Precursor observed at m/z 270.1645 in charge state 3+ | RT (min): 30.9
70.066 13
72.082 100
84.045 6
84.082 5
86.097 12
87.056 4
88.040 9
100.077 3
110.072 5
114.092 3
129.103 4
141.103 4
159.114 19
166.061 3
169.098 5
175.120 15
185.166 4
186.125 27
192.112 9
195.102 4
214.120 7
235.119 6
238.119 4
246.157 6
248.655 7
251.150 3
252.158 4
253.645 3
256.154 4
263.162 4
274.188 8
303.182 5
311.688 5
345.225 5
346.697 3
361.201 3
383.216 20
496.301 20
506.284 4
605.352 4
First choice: VNVIHAR
How sure: 0.99
Share of listed intensity explained: 63% | Bonds covered: 5 of 6 | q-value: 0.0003 | Protein: AP-2 complex subunit mu (AP2M1, Q96CW1) | Species: Homo sapiens
Fragment annotation: 72.082 (V immonium); 86.097 (L/I immonium); 87.056 (N immonium); 110.072 (H immonium); 175.120 (y1); 186.125 (a2); 192.112 (y3++); 214.120 (b2); 246.157 (y2); 248.655 (y4++); 251.150 (int IH); 346.697 (y6-NH3++); 383.216 (y3); 496.301 (y4)

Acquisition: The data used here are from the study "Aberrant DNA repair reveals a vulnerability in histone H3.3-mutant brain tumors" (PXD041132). The sample was sourced from Homo sapiens. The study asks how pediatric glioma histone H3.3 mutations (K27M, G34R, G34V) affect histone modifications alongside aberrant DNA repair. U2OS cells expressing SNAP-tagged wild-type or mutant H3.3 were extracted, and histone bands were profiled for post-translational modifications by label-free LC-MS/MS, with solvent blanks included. Total extracts run on SDS-PAGE; histone and SNAP-H3.3 bands excised, propionylated, trypsin digested, C8 StageTip cleaned; C18 nanoLC 50-min gradient, Q Exactive HF DDA top10. Conditions of this sample: strain: U2OS; material: cells (histone gel bands from total extract). Digestion enzyme: trypsin. Fragment spectra were generated by HCD and measured on Q Exactive HF.